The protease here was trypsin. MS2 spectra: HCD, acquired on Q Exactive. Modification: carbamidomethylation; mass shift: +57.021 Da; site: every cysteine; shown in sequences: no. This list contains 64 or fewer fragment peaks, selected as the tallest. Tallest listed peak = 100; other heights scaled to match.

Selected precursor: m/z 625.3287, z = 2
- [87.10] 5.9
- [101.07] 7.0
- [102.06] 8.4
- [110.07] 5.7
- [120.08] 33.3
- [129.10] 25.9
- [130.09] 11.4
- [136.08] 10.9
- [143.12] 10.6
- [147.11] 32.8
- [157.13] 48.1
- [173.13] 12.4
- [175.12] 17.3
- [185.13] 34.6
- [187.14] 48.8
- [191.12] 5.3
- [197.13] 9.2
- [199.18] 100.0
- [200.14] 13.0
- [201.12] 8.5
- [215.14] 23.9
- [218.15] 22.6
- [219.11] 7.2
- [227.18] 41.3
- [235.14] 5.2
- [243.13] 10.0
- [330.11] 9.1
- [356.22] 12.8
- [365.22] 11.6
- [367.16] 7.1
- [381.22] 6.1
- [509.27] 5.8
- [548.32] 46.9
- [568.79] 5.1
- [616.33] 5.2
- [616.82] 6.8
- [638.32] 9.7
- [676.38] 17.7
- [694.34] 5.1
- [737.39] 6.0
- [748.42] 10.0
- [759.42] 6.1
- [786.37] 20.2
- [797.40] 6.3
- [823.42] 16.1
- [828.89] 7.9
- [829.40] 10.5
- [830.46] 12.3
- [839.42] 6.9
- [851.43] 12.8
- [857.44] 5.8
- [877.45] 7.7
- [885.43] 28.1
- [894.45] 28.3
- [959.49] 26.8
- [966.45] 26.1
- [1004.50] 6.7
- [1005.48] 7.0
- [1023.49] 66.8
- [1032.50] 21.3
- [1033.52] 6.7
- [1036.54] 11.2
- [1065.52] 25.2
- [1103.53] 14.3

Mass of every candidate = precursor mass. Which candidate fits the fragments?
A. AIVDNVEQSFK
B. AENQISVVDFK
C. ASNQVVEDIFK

Pick A, AIVDNVEQSFK. Matched b and y ion counts: 10 for A, 2 for B and 2 for C.

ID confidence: 99%
Fragment ions: 147.11 -> y1 | 381.22 -> y3 | 509.27 -> y4 | 638.32 -> y5 | 737.39 -> y6 | 851.43 -> y7 | 966.45 -> y8 | 1065.52 -> y9 | 185.13 -> b2 | 1103.53 -> b10 | 129.10 -> y1-18 | 130.09 -> y1-17 | 157.13 -> a2 | 616.33 -> prec-18(2+) | 616.82 -> prec-17(2+) | 101.07 -> imm Q | 102.06 -> imm E | 120.08 -> imm F